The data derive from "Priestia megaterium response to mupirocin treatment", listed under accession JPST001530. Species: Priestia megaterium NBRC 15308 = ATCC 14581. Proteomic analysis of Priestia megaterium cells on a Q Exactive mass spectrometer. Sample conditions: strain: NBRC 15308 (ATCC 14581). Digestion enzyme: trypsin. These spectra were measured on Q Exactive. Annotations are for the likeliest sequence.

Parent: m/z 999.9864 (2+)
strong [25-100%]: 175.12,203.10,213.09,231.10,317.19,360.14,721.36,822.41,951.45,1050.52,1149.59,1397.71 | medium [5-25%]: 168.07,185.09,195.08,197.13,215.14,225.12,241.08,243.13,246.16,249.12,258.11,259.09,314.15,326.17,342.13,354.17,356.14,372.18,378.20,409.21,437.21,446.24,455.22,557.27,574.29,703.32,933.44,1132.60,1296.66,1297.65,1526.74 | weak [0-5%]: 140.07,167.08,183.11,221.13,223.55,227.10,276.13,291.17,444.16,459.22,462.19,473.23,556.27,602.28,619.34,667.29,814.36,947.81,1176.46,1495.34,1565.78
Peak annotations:
y1 +R	175.12
y2 +A	246.16
y3 +A	317.19
y4 +E	446.24
y5 +Q	574.29
y6 +F	721.36
y7 +T	822.41
y8 +E	951.45
y9 +V	1050.52
y10 +V	1149.59
y11 +F	1296.66
y12 +T	1397.71
y13 +E	1526.74
b2 +TE	231.10
b3 +E	360.14
y5-NH3	557.27
y8-H2O	933.44
b2-H2O	213.09
b3-H2O	342.13
b4-H2O	455.22
a2	203.10
internal EL-CO	215.14
internal TF-CO	221.13
internal EL-H2O	225.12
internal EE-H2O	241.08
internal EL	243.13
internal TF	249.12
internal QE	258.11
internal EE	259.09
internal EEL-H2O	354.17
internal EEL	372.18
Assignment: TEELETFVVETFQEAAR
Conf.: 99%
Mods: none | Chemical formula: C88H135N21O32 | Order not shown by the fragments: T1-E2